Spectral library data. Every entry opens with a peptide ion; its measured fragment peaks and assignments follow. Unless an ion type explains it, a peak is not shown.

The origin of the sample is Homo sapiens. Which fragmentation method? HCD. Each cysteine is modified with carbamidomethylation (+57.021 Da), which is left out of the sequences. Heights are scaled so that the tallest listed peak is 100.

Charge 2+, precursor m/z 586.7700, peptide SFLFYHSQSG
110.072	8	imm H
120.082	15	imm F
163.072	8	y2
207.114	100	a2
216.100	3	internal SQ
225.099	5	internal HS
233.166	8	internal FL-CO
235.109	44	b2
261.161	3	internal FL
301.131	11	internal YH
348.194	9	b3
353.159	3	internal HSQ
388.163	3	internal YHS
448.201	10	internal FYH
497.212	5	y5-H2O
515.224	16	y5
535.232	4	internal FYHS
561.286	6	internal LFYH
660.277	3	y6-H2O
678.289	12	y6
807.347	3	y7-H2O
825.357	17	y7
920.431	3	y8-H2O
921.429	3	y8-H2O isotope
938.442	15	y8
Estimated probability: 90%

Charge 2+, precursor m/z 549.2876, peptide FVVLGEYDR
120.082	66	imm F
136.077	5	imm Y
143.119	2	internal LG-CO
158.093	2	y1-NH3
171.114	2	internal LG
175.120	29	y1
185.166	12	internal VL-CO
213.161	4	internal VL
219.150	100	a2
247.145	70	b2
273.121	2	y2-NH3
346.215	14	b3
436.185	5	y3-NH3
453.212	16	y3
582.254	6	y4
622.254	4	y5-NH3
639.277	71	y5
752.361	45	y6
851.429	48	y7
Estimated probability: 99%